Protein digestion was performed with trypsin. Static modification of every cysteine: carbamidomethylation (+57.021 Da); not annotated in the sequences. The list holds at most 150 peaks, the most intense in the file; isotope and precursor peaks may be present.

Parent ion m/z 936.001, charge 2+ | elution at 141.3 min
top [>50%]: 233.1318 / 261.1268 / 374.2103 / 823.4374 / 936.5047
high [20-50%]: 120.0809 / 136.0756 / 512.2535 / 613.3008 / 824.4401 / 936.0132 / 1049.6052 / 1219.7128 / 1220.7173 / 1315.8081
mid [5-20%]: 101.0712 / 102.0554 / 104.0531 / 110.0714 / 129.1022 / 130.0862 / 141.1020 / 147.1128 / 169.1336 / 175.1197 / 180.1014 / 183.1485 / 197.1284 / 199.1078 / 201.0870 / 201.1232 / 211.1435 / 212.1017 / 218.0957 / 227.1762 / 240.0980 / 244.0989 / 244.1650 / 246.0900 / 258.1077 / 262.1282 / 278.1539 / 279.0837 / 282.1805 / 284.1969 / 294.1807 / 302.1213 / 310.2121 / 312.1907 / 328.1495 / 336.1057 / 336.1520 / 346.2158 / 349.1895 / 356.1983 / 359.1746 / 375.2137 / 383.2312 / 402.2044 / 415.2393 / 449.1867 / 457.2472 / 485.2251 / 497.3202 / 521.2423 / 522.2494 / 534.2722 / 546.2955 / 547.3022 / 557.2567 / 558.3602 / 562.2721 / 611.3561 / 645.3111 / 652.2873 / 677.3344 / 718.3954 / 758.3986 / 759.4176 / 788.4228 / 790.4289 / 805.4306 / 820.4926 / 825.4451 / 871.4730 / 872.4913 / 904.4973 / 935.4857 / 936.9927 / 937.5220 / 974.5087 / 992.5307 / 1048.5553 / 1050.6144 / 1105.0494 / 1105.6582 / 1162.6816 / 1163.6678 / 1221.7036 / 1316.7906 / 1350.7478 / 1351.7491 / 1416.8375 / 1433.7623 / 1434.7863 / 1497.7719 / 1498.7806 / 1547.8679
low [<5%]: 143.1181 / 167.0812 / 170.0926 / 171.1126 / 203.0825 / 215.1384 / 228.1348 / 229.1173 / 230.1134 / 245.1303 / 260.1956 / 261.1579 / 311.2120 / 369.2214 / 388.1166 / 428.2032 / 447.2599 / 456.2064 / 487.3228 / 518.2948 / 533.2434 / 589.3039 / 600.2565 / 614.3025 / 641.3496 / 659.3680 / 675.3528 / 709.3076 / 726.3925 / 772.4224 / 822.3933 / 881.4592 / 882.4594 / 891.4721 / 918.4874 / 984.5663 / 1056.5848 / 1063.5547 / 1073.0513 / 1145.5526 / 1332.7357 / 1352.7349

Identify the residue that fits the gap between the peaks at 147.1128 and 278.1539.
A residue mass of 131.0405, that of methionine (M), matches the observed gap of 131.0411.

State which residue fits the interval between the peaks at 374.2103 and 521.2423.
gap=147.0320; residue=methionine (M) with oxidation; residue mass=147.0354

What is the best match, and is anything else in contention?
M[+15.9949]LLM[+15.9949]MGLLLPLTYAMK (99%)

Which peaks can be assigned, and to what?
| m/z | ion |
|---|---|
| 104.0531 | Imm-M |
| 129.1022 | y1-H2O |
| 130.0862 | y1-NH3 |
| 136.0756 | Imm-Y |
| 143.1181 | int. GL-CO |
| 147.1128 | y1 |
| 171.1126 | int. GL |
| 183.1485 | int. LP-CO |
| 197.1284 | b2-CH4SO |
| 203.0825 | int. AM |
| 211.1435 | int. LP |
| 215.1384 | int. LT |
| 227.1762 | int. LL |
| 233.1318 | a2 |
| 261.1268 | b2 |
| 262.1282 | b2 iso1 |
| 278.1539 | y2 |
| 279.0837 | int. M[+15.9949]M |
| 284.1969 | int. GLL |
| 294.1807 | int. PLT-H2O |
| 310.2121 | b3-CH4SO |
| 311.2120 | b3-CH4SO iso1 |
| 312.1907 | int. PLT |
| 336.1057 | int. M[+15.9949]MG |
| 346.2158 | a3 |
| 349.1895 | y3 |
| 356.1983 | b3-H2O |
| 374.2103 | b3 |
| 375.2137 | b3 iso1 |
| 415.2393 | int. MGLL |
| 449.1867 | int. LM[+15.9949]MG |
| 457.2472 | b4-CH4SO |
| 512.2535 | y4 |
| 521.2423 | b4 |
| 522.2494 | b4 iso1 |
| 546.2955 | int. PLTYA |
| 547.3022 | int. PLTYA iso1 |
| 613.3008 | y5 |
| 614.3025 | y5 iso1 |
| 645.3111 | b6-CH4SO |
| 652.2873 | b5 |
| 677.3344 | int. PLTYAM |
| 709.3076 | b6 |
| 726.3925 | y6 |
| 758.3986 | b7-CH4SO |
| 805.4306 | y7-H2O |
| 822.3933 | b7 |
| 823.4374 | y7 |
| 824.4401 | y7 iso1 |
| 825.4451 | y7 iso2 |
| 871.4730 | b8-CH4SO |
| 984.5663 | b9-CH4SO |
| 1048.5553 | b9 |
| 1049.6052 | y9 |
| 1050.6144 | y9 iso1 |
| 1162.6816 | y10 |
| 1219.7128 | y11 |
| 1220.7173 | y11 iso1 |
| 1332.7357 | y12-H2O |
| 1350.7478 | y12 |
| 1351.7491 | y12 iso1 |
| 1497.7719 | y13 |
| 1498.7806 | y13 iso1 |

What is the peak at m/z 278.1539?
The ion y2 gives the peak at m/z 278.1539; it corresponds to the last 2 residues (MK), charge 1+.

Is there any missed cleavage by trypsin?
None present.